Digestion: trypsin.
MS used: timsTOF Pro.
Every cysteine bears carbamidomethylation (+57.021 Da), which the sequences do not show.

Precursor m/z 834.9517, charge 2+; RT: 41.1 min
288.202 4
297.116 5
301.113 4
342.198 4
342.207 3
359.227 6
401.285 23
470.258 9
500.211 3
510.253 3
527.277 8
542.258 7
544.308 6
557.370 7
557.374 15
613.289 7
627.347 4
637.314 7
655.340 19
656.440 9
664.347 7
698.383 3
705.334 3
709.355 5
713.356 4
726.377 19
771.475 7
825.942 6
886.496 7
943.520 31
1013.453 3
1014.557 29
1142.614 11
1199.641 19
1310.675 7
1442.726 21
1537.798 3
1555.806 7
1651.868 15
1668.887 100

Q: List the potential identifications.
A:
1. LLDQGQAGDN[+0.9840]VGVLLR (confidence 99%)

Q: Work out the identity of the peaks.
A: precursor 1668.887, y9 943.520, y10 1014.557, y3 401.285, y14 1442.726, b6 655.340, y12 1199.641, b7 726.377, y5 557.374, y11 1142.614, y6 656.440, b4 470.258, b5 527.277, y7 771.475, y15 1555.806, y8 886.496, y13(2+) 664.347, y13-NH3 1310.675, precursor-H2O(2+) 825.942, b7-NH3 709.355, internal-DQG 301.113, y14-NH3(2+) 713.356, y2 288.202, a6 627.347, b5-NH3 510.253, b10 1013.453, a7 698.383, b3 342.207, y15-H2O 1537.798